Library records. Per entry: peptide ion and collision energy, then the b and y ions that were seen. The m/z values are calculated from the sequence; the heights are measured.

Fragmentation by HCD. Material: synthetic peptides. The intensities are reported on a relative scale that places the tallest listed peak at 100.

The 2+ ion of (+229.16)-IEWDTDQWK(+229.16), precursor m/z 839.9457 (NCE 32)
343.254   64 b1
376.276   66 y1
472.297   86 b2
562.355   41 y2
658.376   20 b3
690.414   100 y3
773.403   83 b4
805.441   16 y4
874.451   11 b5
906.488   64 y5
989.478   97 b6
1021.515   30 y6
1117.536   34 b7
1207.594   38 y7
1303.616   16 b8
1336.637   43 y8

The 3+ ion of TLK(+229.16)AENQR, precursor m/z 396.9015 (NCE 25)
175.119   4 y1
215.139   12 b2
286.702   14 b3²⁺
303.178   2 y2
309.154   2 y5²⁺
322.221   1 b4²⁺
417.220   18 y3
487.783   100 y6²⁺
544.325   9 y7²⁺
546.263   12 y4
572.397   5 b3
617.300   27 y5

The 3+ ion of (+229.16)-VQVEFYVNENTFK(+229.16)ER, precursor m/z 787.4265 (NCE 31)
175.119   64 y1
304.162   7 y2
329.239   73 b1
331.213   5 y3²⁺
404.748   13 y4²⁺
455.271   10 y5²⁺
457.297   52 b2
512.293   69 y6²⁺
556.366   31 b3
576.814   14 y7²⁺
633.836   23 y8²⁺
661.419   8 y3
683.370   21 y9²⁺
685.408   78 b4
764.901   22 y10²⁺
808.488   14 y4
832.477   100 b5
838.436   47 y11²⁺
902.957   45 y12²⁺
909.536   12 y5
952.491   42 y13²⁺
995.540   83 b6
1016.521   94 y14²⁺
1023.578   26 y6
1029.059   13 b13²⁺
1093.580   100 b14²⁺
1094.608   74 b7
1152.621   16 y7
1208.651   15 b8
1266.664   56 y8
1337.694   22 b9
1365.732   24 y9
1528.796   13 y10
1675.864   11 y11
1804.907   8 y12

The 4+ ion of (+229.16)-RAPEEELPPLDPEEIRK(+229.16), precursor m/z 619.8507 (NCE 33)
323.234   7 y3²⁺
342.206   2 b4²⁺
376.276   3 y1
387.755   4 y4²⁺
406.727   4 b5²⁺
471.248   17 b6²⁺
474.943   11 y10³⁺
500.803   100 y6²⁺
527.790   16 b7²⁺
558.317   1 y7²⁺
576.317   10 b8²⁺
614.859   2 y8²⁺
624.843   1 b9²⁺
663.385   13 y9²⁺
681.385   1 b10²⁺
711.911   22 y10²⁺
738.898   44 b11²⁺
768.453   2 y11²⁺
812.446   1 b5
851.946   2 b13²⁺
916.467   1 b14²⁺
941.489   8 b6
1000.599   2 y6
1054.573   10 b7

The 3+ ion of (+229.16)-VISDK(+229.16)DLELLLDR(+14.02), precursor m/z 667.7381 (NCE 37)
189.135   100 y1
304.162   4 y2
329.239   34 b1
417.246   4 y3
442.323   12 b2
501.323   4 b5²⁺
529.355   4 b3
530.330   5 y4
558.837   59 b6²⁺
615.379   14 b7²⁺
643.414   13 y5
644.382   35 b4
679.416   56 y9²⁺
679.900   84 b8²⁺
736.442   41 b9²⁺
736.930   33 y10²⁺
772.456   6 y6
780.446   16 y11²⁺
792.984   26 b10²⁺
836.988   26 y12²⁺
849.526   5 b11²⁺
885.540   24 y7
907.040   38 b12²⁺
1000.567   4 y8